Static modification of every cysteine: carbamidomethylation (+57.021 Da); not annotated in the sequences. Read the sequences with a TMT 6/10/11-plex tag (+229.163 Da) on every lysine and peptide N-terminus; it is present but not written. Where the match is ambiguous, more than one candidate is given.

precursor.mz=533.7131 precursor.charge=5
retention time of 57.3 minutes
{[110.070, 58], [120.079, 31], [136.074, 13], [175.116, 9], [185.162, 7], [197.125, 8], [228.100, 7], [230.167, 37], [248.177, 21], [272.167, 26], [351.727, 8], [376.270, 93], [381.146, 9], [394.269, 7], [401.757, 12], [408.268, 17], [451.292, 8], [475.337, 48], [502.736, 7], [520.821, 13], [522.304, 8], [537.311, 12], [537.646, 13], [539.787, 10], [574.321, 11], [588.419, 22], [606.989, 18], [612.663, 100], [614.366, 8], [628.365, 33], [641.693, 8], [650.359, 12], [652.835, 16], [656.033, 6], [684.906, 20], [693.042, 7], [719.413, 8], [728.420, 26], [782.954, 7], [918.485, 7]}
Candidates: {"DKLPQSQLSHQDLQLVK": 0.99}
Matched intensity: 67%; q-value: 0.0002; Taxon: Mus musculus; Observed mass: 2663.529 Da
Assigned peaks: 110.070 immonium H; 230.167 whole tag; 351.727 b2^2+; 376.270 y1; 381.146 internal-HQD; 408.268 b3^2+; 475.337 y2; 520.821 b5^2+; 574.321 b11^3+; 588.419 y3; 612.663 b12^3+; 628.365 b7^2+; 650.359 b13^3+; 684.906 b8^2+; 693.042 b14^3+; 719.413 b9-H2O^2+; 728.420 b9^2+; 918.485 b12^2+

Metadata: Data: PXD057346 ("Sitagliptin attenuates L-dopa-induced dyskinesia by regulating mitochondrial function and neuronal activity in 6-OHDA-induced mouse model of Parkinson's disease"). Organism of origin: Mus musculus. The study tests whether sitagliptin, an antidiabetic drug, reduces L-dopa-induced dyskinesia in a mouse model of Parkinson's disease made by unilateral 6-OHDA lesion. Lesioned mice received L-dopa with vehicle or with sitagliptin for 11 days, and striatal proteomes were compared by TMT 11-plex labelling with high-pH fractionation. Conditions of this sample: run type: fraction series; material: striatum; mixed conditions: vehicle + L-dopa and sitagliptin + L-dopa; fraction: fraction 09. Digestion enzyme: trypsin. These are HCD spectra acquired on Orbitrap Exploris 240.